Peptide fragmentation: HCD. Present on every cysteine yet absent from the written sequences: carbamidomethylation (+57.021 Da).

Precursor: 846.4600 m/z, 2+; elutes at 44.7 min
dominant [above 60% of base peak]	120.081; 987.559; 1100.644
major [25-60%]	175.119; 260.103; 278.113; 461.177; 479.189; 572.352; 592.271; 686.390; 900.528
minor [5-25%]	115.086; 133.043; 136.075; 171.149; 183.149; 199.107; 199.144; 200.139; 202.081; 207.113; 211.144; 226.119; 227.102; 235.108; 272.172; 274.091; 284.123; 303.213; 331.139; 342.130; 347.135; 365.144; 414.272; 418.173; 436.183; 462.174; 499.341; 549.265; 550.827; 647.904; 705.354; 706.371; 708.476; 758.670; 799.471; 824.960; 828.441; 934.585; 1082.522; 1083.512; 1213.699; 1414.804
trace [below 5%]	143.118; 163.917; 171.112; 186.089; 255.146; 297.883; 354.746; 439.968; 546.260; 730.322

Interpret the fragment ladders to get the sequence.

Precursor neutral mass is 1690.905 Da (m/z 846.4600, charge state 2+).

y ions, from the C-terminus, starting at water plus a proton (19.018):
y1 175.119: +156.101 = R
y2 303.213: +128.094 = K
y 572.352: +269.139 = a stretch of undetermined residues
y 686.390: +114.038 = N
y 799.471: +113.081 = L/I
y 900.528: +101.057 = T
y 987.559: +87.031 = S
y 1100.644: +113.085 = L/I
y 1414.804: +314.160 = tentatively K + W, order unknown
Whole peptide (MH+) minus the last y ion: 277.11 = tentatively N + Y, order unknown

Beginning at a proton (1.007), read the b ions from the N-terminus:
b2 278.113: +277.106 = tentatively N + Y, order unknown
b3 365.144: +87.031 = S
b4 479.189: +114.045 = N
b5 592.271: +113.082 = L/I
b6 705.354: +113.083 = L/I

What the steps support is [gap 277.106]SNLLSTLN[gap 269.139]KR; they leave the rest open. L is written for L/I.

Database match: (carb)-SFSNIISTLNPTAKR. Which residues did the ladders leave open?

Gap 277.106 -> (carb)-SF (277.106)
Gap 269.139 -> PTA (269.138)
Its calculated mass is 1690.900 Da, and the precursor gives 1690.905.

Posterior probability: 99%
Assignments: 1100.644 = y10, 987.559 = y9, 120.081 = immonium F, 592.271 = b5, 461.177 = b4-H2O, 260.103 = b2-H2O, 572.352 = y5, 900.528 = y8, 175.119 = y1, 479.189 = b4, 686.390 = y6, 278.113 = b2, 365.144 = b3, 347.135 = b3-H2O, 200.139 = internal AK, 207.113 = internal FS-CO, 199.107 = internal PT, 235.108 = internal FS, 1414.804 = y13, 550.827 = y10++, 202.081 = internal SN, 705.354 = b6, 303.213 = y2, 799.471 = y7, 171.112 = internal PT-CO